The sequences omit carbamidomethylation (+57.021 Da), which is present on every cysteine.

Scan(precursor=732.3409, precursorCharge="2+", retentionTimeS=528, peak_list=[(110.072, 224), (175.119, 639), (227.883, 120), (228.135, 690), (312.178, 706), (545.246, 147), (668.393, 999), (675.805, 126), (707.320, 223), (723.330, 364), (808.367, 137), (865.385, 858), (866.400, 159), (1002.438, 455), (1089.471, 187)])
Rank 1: LNFSHGTHEEHR
Est. probability: 99%
Competing matches: none found
PTMs: none
Calculated monoisotopic mass: 1462.6702 Da
Error: -2.0 ppm
Share of listed intensity explained: 79%
Backbone bonds with an ion: 9 of 11
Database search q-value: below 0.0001
Precursor neutral mass: 1462.667 Da
Residues the ladder does not order: H8-E10
Identified fragments: 110.072 [imm(H)] | 175.119 [y(1)] | 228.135 [b(2)] | 312.178 [y(2)] | 545.246 [y(9)^2] | 675.805 [y(11)^2] | 707.320 [y(5)] | 723.330 [prec-18^2] | 808.367 [y(6)] | 865.385 [y(7)] | 1002.438 [y(8)] | 1089.471 [y(9)]

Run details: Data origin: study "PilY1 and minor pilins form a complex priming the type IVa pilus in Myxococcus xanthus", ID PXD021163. The sample was obtained from Myxococcus xanthus DK 1622. The peptides result from digestion with trypsin. Tandem mass spectra were obtained on Q Exactive.